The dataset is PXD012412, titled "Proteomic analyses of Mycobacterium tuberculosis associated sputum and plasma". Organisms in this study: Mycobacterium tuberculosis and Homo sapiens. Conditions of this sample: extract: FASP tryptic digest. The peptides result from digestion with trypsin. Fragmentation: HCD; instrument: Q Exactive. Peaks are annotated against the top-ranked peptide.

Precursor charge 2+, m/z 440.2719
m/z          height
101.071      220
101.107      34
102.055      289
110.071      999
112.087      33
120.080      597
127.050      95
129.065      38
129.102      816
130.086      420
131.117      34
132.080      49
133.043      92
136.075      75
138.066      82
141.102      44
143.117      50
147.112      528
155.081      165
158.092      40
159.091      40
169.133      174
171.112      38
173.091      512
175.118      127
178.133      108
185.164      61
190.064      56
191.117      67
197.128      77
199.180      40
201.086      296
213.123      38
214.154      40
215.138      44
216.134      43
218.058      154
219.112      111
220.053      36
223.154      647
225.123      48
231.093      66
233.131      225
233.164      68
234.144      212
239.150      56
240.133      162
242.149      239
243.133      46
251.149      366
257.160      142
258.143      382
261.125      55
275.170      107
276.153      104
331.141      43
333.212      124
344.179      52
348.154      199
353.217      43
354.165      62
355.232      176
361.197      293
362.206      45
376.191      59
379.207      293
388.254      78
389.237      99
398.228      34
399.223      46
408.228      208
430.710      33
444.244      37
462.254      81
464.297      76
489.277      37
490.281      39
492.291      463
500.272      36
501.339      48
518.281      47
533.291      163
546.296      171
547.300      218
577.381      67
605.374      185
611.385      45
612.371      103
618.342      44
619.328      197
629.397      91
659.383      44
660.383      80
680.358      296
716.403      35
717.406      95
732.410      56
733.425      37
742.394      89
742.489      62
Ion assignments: y1 = 147.112 | y2 = 275.170 | y3 = 388.254 | y4 = 501.339 | y5 = 629.397 | b2 = 251.149 | b3 = 379.207 | b4 = 492.291 | b5 = 605.374 | y1-H2O = 129.102 | y1-NH3 = 130.086 | y2-H2O = 257.160 | y2-NH3 = 258.143 | y5-NH3 = 612.371 | b3-H2O = 361.197 | b6-NH3 = 716.403 | a2 = 223.154 | a4 = 464.297 | a5 = 577.381 | internal IQL = 355.232 | imm Q = 101.071 | imm K = 101.107 | imm H = 110.071
Proposed peptide: HIQLLQK
Confidence in the match: 99%
Molecular formula: C40H70N12O10
Share of listed intensity explained: 45%
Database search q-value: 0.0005
Species: Homo sapiens
Specificity: one end was not made by the enzyme
Order not fixed by the main ion series: H1-I2